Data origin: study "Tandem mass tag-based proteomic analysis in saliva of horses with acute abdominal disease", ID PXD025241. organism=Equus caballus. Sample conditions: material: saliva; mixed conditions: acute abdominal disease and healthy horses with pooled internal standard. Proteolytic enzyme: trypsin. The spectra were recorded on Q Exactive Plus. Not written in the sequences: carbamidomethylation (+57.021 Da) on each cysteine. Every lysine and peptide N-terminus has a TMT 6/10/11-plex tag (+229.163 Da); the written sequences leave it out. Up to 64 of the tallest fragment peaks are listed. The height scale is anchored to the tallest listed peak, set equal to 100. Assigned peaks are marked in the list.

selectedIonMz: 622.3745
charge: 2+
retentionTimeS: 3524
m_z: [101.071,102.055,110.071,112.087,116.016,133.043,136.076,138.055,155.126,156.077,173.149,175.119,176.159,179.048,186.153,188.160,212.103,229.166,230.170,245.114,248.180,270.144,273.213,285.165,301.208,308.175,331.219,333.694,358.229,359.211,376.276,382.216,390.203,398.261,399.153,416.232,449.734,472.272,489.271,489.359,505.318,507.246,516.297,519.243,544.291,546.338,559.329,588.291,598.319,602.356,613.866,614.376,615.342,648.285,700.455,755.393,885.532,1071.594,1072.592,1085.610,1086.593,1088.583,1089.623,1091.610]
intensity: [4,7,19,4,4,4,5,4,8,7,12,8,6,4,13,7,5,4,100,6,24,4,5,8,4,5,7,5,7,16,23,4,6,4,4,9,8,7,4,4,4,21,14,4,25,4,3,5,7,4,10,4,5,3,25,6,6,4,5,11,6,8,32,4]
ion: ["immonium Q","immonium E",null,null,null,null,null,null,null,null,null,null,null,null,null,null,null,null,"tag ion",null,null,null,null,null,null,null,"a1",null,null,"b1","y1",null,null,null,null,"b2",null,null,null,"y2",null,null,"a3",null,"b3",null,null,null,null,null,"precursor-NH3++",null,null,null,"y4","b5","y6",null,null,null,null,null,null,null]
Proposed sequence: EGQPNLK (0.90)
Chemical formula: C49[13C]8H96N12[15N]2O16
Calculated mass: 1242.7338 Da
Cleavages seen: 5 of 6
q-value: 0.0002
Taxon: Equus caballus
Order not fixed by the main ion series: P4-N5